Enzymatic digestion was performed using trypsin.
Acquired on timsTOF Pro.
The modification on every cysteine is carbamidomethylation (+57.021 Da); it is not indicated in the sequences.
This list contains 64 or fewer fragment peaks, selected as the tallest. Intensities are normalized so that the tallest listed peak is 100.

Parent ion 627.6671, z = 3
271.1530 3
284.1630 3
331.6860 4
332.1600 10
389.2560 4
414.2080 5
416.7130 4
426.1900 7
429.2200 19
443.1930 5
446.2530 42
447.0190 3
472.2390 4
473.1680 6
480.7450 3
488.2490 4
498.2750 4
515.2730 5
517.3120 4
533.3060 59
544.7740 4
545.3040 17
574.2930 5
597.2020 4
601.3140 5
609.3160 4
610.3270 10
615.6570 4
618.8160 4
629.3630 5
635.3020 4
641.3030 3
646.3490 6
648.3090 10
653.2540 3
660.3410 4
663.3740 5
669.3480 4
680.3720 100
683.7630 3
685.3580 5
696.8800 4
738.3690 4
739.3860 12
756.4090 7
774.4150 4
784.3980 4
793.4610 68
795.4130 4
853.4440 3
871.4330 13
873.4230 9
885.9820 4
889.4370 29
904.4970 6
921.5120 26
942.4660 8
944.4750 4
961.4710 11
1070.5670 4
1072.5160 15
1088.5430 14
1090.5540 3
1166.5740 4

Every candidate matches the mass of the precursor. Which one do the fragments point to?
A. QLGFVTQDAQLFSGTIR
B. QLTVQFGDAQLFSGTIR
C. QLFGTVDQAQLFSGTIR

A (QLGFVTQDAQLFSGTIR).

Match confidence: very high
Fragment annotation: {"y(6)-H2O 2+": 331.6860, "y(3)": 389.2560, "b(4)-NH3": 429.2200, "a(5)": 517.3120, "y(5)": 533.3060, "b(5)": 545.3040, "y(11)-H2O 2+": 609.3160, "b(6)": 646.3490, "y(12)-NH3 2+": 660.3410, "y(6)": 680.3720, "b(7)-H2O": 756.4090, "b(7)": 774.4150, "y(7)": 793.4610, "b(8)-H2O": 871.4330, "b(8)": 889.4370, "y(8)-NH3": 904.4970, "y(8)": 921.5120, "b(9)-H2O": 942.4660, "b(10)": 1088.5430, "y(10)-NH3": 1090.5540}